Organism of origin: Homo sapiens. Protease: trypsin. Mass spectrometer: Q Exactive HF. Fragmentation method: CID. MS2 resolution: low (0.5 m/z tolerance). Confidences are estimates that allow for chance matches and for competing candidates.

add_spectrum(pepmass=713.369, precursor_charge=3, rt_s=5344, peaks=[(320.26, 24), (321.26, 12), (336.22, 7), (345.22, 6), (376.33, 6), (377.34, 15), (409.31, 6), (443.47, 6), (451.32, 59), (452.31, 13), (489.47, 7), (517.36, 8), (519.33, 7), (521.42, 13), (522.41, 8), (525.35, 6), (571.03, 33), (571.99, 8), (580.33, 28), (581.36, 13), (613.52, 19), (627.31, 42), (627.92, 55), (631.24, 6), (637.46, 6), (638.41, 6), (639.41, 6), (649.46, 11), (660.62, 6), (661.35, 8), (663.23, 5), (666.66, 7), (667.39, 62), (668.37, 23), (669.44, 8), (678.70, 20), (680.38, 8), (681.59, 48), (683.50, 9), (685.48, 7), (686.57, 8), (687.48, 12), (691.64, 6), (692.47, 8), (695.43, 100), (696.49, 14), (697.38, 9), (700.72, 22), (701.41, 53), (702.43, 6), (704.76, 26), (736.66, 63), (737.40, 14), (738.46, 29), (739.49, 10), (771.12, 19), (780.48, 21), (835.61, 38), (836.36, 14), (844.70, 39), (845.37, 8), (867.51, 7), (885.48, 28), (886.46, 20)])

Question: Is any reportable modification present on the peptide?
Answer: Yes. What should be reported: a TMTpro tag on the N-terminus, oxidation on M2, carbamidomethylation on C5 and a TMTpro tag on K12.

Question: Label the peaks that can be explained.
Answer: b4^2 (409.31) | y1 (451.32) | y1+i (452.31) | b6^2 (571.03) | y2 (580.33) | b7^2 (627.31) | y8^2 (661.35) | y3 (667.39) | y3+i (668.37) | b8^2 (700.72) | b9^2 (736.66) | y4 (738.46) | y4+i (739.49) | b11-18^2 (835.61) | b11^2 (844.70) | y5-18 (867.51) | y5 (885.48) | y5+i (886.46)

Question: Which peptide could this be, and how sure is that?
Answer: (tmtpro)-HM(ox)EVC(cam)YIFASEK(tmtpro) (confident, 99%)

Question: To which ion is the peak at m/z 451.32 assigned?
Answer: The peak at m/z 451.32 is assigned to y1, which represents the last residue (K), charge 1+.

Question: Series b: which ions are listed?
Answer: b4, b6, b7, b8, b9 and b11.

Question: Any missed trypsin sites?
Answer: Zero.

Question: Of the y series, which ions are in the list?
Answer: y1, y2, y3, y4, y5 and y8.